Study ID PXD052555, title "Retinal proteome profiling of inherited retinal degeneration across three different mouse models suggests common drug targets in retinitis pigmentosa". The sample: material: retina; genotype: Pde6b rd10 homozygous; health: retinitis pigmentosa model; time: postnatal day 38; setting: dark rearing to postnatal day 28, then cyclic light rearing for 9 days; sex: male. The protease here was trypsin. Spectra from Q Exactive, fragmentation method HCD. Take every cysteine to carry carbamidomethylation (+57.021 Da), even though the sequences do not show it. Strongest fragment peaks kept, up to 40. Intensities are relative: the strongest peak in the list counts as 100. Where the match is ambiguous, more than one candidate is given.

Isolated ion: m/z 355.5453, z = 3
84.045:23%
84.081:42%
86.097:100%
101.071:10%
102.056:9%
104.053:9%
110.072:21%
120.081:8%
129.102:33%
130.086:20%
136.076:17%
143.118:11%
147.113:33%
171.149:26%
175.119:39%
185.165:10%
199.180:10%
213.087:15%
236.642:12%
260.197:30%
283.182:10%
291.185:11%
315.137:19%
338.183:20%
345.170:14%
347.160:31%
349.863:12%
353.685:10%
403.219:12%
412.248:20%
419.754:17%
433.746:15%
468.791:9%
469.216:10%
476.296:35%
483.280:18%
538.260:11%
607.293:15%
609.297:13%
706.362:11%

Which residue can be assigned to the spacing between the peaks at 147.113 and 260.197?
Between the peaks lies a gap of 113.084, matching leucine or isoleucine (L/I), for which the residue mass is 113.084.

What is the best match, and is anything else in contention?
VVTRHPDLK, 99%

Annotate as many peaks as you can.
147.113 y1, 260.197 y2, 236.642 y4²⁺, 433.746 y7²⁺, 483.280 y8²⁺, 403.219 b7²⁺, 129.102 y1-H2O, 130.086 y1-NH3, 171.149 a2, 84.081 immonium K-NH3, 86.097 immonium L/I, 110.072 immonium H

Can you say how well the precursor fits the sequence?
Calculated m/z 355.5452 implies an error of +0.2 ppm.

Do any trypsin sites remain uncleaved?
Number missed: 1, directly after R4.